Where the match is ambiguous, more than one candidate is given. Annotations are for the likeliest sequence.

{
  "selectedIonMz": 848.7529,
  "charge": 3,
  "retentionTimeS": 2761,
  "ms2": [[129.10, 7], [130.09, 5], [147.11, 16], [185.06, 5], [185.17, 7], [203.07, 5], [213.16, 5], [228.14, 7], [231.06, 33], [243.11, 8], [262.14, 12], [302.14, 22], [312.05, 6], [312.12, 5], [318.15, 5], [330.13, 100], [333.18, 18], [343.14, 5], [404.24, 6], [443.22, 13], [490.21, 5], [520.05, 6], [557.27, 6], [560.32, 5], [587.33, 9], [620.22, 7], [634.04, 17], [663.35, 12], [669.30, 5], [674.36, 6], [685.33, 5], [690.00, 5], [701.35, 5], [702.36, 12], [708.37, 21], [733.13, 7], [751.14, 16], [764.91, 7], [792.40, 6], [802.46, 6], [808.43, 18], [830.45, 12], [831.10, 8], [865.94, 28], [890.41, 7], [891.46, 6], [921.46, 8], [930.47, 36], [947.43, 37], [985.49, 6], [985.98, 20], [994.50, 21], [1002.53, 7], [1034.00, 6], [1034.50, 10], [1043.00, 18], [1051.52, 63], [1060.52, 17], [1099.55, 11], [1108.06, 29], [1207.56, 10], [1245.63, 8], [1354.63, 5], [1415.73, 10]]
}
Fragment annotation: 330.13 -> b3, 1051.52 -> y19^2, 930.47 -> y17^2, 231.06 -> b2, 1108.06 -> y20^2, 865.94 -> y16^2, 302.14 -> a3, 708.37 -> y13^2, 994.50 -> y18^2, 985.98 -> y18-NH3^2, 1043.00 -> y19-NH3^2, 333.18 -> y3, 808.43 -> y15^2, 147.11 -> y1, 443.22 -> b4, 262.14 -> y2, 1099.55 -> y20-NH3^2, 1415.73 -> y13, 243.11 -> NQ internal, 1245.63 -> y11, 921.46 -> y17-H2O^2, 228.14 -> LN internal, 185.17 -> VL-CO internal, 764.91 -> y14^2, 129.10 -> y1-H2O, 1002.53 -> y9, 557.27 -> b5, 802.46 -> y7, 674.36 -> y6, 203.07 -> a2, 685.33 -> b6, 130.09 -> y1-NH3, 560.32 -> y5, 213.16 -> VL internal, 312.12 -> b3-H2O
Putative peptide: DDVLNQEDSLGLNEAEKNNIADK - 99%
Modifications: none; Calculated monoisotopic mass: 2543.1987 Da; Share of listed intensity explained: 70%; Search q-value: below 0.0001; Protein's organism: Leuconostoc gasicomitatum; Neutral mass: 2543.237 Da
Looks chimeric with: NGGNFM(+15.99)IGGDDAQAWK [z=2] - 343.14 -> b4, 404.24 -> y3, 490.21 -> b5, 890.41 -> y8, 947.43 -> y9, 1060.52 -> y10, 1207.56 -> y11, 1354.63 -> y12

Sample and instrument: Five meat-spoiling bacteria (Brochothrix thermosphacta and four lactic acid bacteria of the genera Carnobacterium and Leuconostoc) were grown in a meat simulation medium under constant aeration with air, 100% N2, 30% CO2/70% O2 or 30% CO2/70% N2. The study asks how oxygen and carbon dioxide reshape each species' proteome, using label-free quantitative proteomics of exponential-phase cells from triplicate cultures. Sample conditions: material: bacterial cells; medium: meat simulation medium; time: exponential growth phase. Protein digestion was performed with trypsin. Spectra were recorded on Q Exactive HF-X using HCD fragmentation.